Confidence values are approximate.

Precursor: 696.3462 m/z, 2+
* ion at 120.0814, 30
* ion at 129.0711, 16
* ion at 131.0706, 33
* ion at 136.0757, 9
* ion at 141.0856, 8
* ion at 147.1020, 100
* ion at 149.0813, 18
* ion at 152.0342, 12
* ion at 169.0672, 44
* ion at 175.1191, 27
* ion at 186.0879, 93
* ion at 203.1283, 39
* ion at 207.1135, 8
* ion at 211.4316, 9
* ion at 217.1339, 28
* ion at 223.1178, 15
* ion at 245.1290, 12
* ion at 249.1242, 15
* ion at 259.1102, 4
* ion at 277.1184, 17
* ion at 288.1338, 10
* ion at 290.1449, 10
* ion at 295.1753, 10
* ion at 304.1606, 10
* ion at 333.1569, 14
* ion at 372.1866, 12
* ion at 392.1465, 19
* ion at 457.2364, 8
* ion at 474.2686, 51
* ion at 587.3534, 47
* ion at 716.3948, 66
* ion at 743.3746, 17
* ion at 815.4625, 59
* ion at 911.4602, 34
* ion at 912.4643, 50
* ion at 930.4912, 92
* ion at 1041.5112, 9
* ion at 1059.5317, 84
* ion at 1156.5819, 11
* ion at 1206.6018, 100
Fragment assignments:
175.1191: y1 +R
304.1606: y2 +E
474.2686: y4 +GI
587.3534: y5 +I
716.3948: y6 +E
815.4625: y7 +V
930.4912: y8 +D
1059.5317: y9 +E
1206.6018: y10 +F
186.0879: b2 +GQ
333.1569: b3 +F
457.2364: y4-NH3
249.1242: internal FE-CO
259.1102: internal FE-H2O
277.1184: internal FE
392.1465: internal FED
120.0814: immonium F
Best match: GQFEDVEIGIER (0.99)
Modified residues: none | Formula: C60H94N16O22 | Monoisotopic mass: 1390.6729 Da | Intensity explained: 59% | Bond coverage: 9 of 11 | From protein: Aspartyl/glutamyl-tRNA(Asn/Gln) amidotransferase subunit B (gatB, Q57DK8) | Residues: 134-145 | Taxon: Brucella abortus

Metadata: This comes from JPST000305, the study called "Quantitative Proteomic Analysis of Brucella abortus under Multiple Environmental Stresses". Species: Brucella abortus. The sample: strain: 104-M; material: cells. Protease used: trypsin. Instrument for these spectra: Q Exactive.